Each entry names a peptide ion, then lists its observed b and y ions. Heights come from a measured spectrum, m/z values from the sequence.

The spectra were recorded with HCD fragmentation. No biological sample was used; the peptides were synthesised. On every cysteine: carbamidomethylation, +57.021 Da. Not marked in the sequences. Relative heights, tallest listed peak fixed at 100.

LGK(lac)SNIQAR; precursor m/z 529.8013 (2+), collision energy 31
171.113 22 b2
175.119 33 y1
246.156 27 y2
301.174 1 y5++
343.198 3 b6++
344.690 2 y6++
371.229 38 b3
374.215 33 y3
444.749 38 y7++
458.261 2 b4
473.259 7 y8++
487.299 13 y4
572.304 2 b5
601.342 26 y5
685.388 4 b6
688.374 100 y6
813.446 1 b7
888.490 27 y7
945.511 67 y8

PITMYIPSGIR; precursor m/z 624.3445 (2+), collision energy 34
175.119 23 y1
211.144 30 b2
312.192 26 b3
443.232 6 b4
529.309 46 y5
606.296 4 b5
642.393 19 y6
805.457 35 y7
936.497 27 y8
1037.545 100 y9
1150.629 13 y10

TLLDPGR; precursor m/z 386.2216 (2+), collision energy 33
175.119 22 y1
215.139 11 b2
232.140 2 y2
329.193 100 y3
335.698 1 y6++
444.220 4 y4
557.304 10 y5
670.388 1 y6

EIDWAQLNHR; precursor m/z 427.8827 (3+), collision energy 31
156.593 2 y2++
175.119 72 y1
213.614 2 y3++
243.134 20 b2
312.178 39 y2
334.185 11 y5++
358.161 1 b3
369.704 100 y6++
426.221 70 y3
462.744 45 y7++
520.257 36 y8++
539.305 85 y4
544.240 1 b4
576.799 3 y9++
667.363 62 y5
738.401 86 y6

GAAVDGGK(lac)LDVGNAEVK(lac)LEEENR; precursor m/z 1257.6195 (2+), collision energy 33
129.066 15 b2
175.119 42 y1
200.103 73 b3
289.162 49 y2
418.204 19 y3
547.247 82 y4
676.290 67 y5
789.374 67 y6
989.490 100 y7
1088.558 35 y8
1217.601 25 y9
1288.638 36 y10
1459.702 97 y12
1558.771 44 y13
1673.798 31 y14
1786.882 40 y15

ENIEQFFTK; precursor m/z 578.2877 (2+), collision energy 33
147.113 74 y1
244.093 65 b2
248.160 80 y2
357.177 5 b3
395.229 58 y3
542.297 56 y4
614.278 4 b5
670.356 48 y5
799.398 100 y6
912.483 42 y7
1026.526 5 y8

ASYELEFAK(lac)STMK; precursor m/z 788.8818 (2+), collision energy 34
147.113 51 y1
159.076 14 b2
278.153 21 y2
322.140 14 b3
379.201 34 y3
451.182 28 b4
466.233 73 y4
666.349 58 y5
737.386 69 y6
884.455 91 y7
1013.497 100 y8
1126.581 80 y9
1255.624 42 y10

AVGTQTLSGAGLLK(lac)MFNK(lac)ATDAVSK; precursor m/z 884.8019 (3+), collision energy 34
147.113 36 y1
171.113 31 b2
228.134 31 b3
234.145 89 y2
329.182 46 b4
333.213 32 y3
404.250 30 y4
446.243 18 y8++
457.241 28 b5
519.277 30 y5
620.325 51 y6
671.372 24 b7
691.362 100 y7
886.463 16 b10
891.478 49 y8
943.484 20 b11
1005.521 60 y9
1056.568 45 b12
1152.589 69 y10
1160.596 33 b22++
1169.652 20 b13
1283.630 85 y11
1483.746 23 y12

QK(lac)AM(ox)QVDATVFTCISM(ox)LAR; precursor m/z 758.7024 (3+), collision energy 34
175.119 100 y1
246.156 19 y2
297.157 19 y5++
329.182 14 b2
359.240 28 y3
593.308 11 y5
958.434 10 b16++

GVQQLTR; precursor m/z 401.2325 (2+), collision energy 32
157.097 47 b2
175.119 34 y1
276.167 39 y2
285.156 11 b3
323.188 7 y5++
372.722 1 y6++
389.251 43 y3
413.214 1 b4
517.309 67 y4
526.298 1 b5
627.346 10 b6
645.368 100 y5
744.436 1 y6